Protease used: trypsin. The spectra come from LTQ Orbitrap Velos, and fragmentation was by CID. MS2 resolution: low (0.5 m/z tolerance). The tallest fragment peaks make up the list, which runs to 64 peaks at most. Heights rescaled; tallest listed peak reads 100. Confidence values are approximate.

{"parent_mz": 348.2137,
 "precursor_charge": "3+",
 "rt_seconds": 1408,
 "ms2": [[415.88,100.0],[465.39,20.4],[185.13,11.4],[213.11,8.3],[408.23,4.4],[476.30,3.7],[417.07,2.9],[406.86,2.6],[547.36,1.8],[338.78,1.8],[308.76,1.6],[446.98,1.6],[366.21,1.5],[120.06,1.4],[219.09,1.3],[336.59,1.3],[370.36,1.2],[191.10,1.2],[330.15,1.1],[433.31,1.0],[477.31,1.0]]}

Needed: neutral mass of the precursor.
Applying (m/z − 1.00728) × 3 yields 1041.619 Da.

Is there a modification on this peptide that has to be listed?
Negative.

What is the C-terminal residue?
Arginine, symbol R.

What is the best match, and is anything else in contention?
IVVDKDVVR
Match confidence: firm, 99%
Other contenders: none close

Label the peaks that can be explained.
- y7^2, 415.88
- y8^2, 465.39
- a2, 185.13
- b2, 213.11
- y7-18^2, 406.86

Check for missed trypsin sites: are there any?
Total missed: 1 (after K5).